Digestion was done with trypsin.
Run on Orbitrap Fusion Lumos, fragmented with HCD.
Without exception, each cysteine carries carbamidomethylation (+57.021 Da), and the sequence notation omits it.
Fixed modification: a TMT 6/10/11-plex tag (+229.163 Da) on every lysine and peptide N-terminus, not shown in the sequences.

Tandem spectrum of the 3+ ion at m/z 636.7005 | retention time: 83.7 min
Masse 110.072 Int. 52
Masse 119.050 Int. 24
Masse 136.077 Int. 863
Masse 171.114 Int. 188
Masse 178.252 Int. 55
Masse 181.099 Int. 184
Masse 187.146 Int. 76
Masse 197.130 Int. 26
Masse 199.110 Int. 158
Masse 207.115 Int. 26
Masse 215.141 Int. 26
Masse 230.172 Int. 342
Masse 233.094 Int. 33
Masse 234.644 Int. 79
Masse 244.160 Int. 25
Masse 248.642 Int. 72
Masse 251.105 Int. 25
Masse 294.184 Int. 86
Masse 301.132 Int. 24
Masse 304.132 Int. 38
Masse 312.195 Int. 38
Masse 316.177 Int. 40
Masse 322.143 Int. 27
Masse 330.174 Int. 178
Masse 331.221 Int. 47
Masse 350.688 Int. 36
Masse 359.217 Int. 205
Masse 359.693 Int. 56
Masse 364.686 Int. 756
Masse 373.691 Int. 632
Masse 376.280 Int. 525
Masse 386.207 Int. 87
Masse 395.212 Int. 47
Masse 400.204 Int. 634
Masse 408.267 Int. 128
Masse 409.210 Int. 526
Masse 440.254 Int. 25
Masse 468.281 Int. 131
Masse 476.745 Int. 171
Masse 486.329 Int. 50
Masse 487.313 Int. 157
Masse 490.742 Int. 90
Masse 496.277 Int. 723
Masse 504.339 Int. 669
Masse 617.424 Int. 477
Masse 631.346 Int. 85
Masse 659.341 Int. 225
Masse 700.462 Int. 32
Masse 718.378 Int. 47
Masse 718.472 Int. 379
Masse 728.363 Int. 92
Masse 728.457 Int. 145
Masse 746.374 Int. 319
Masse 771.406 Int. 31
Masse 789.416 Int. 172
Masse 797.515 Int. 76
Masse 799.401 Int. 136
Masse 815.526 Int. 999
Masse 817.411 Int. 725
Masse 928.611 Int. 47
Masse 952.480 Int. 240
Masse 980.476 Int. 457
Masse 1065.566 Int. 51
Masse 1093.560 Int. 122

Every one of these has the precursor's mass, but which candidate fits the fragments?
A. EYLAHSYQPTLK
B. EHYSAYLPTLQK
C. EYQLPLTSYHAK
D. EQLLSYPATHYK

Option B. Matched b and y ions by option: 5 for A, 19 for B, 2 for C and 2 for D.

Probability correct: 0.99
Matched peaks: H immonium 110.072; Y immonium 136.077; internal PT-28 171.114; internal PT-18 181.099; internal TL-28 187.146; internal TL-18 197.130; internal PT 199.110; internal TL 215.141; tag ion 230.172; internal YS-18 233.094; y2-17^2+ 244.160; b2^2+ 248.642; internal YS 251.105; internal LPT-18 294.184; internal HY 301.132; internal YSA-18 304.132; internal LPT 312.195; internal YSA 322.143; b3^2+ 330.174; a1 331.221; b1 359.217; b4-18^2+ 364.686; b4^2+ 373.691; y1 376.280; b5-18^2+ 400.204; y5^2+ 408.267; b5^2+ 409.210; internal PTLQ 440.254; a2 468.281; y2-18 486.329; y2-17 487.313; b6^2+ 490.742; b2 496.277; y2 504.339; y3 617.424; a3 631.346; b3 659.341; y4-18 700.462; a4 718.378; y4 718.472; b4-18 728.363; b4 746.374; a5 789.416; y5-18 797.515; b5-18 799.401; y5 815.526; b5 817.411; y6 928.611; a6 952.480; b6 980.476; a7 1065.566; b7 1093.560